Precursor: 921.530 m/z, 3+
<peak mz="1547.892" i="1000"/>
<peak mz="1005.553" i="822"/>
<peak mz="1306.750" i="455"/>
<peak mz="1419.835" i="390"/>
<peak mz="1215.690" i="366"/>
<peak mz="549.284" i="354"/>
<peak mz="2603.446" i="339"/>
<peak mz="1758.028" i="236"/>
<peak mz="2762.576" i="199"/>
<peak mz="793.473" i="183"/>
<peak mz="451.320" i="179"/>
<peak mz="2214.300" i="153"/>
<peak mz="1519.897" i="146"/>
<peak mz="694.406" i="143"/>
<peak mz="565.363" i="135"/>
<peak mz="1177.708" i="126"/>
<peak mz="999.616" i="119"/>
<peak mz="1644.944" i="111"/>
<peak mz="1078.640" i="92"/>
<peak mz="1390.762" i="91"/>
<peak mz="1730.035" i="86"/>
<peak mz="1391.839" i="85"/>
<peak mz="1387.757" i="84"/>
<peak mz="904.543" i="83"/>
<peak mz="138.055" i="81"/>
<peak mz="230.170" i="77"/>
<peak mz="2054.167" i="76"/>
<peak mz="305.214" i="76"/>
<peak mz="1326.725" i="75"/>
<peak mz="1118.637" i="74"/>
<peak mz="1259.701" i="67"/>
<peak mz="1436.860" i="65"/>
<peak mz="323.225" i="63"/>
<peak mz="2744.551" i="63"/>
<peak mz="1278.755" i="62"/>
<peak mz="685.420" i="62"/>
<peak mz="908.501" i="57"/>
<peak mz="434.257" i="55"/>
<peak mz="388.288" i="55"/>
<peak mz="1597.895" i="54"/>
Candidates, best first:
- [+304.2071]-EDPK[+304.2071]VEIQPLPDVENK[+304.2071]: 99%
Mods: a TMTpro tag on the N-terminus, a TMTpro tag on K4 and a TMTpro tag on K16 | Molecular formula: C105[13C]21H207N23[15N]6O38 | Theoretical neutral mass: 2761.5683 Da | Share of listed intensity explained: 82% | Cleavages seen: 14 of 15 | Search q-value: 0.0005 | Observed mass: 2761.568 Da | Order not fixed by the main ion series: P3-K4
Assignments: tag ion at 305.214, b1 at 434.257, y1 at 451.320, b2 at 549.284, y2 at 565.363, y3 at 694.406, y4 at 793.473, y5 at 908.501, internal PK[+304.2071]VEIQ at 999.616, y6 at 1005.553, b4 at 1078.640, y7 at 1118.637, b5 at 1177.708, y8 at 1215.690, a6 at 1278.755, b6 at 1306.750, y9-NH3 at 1326.725, a7 at 1391.839, b7 at 1419.835, a8 at 1519.897, b8 at 1547.892, b9 at 1644.944, a10 at 1730.035, b10 at 1758.028, y14 at 2214.300, precursor at 2762.576

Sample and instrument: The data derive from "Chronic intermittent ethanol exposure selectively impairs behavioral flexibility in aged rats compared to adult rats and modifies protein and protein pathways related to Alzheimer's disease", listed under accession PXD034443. Derived from Rattus norvegicus. The sample: material: hippocampus; time: aged (70 weeks old at start); tmt mix: ethanol gavage and water gavage rats; fraction: 19. enzyme=trypsin. The instrument was Q Exactive HF.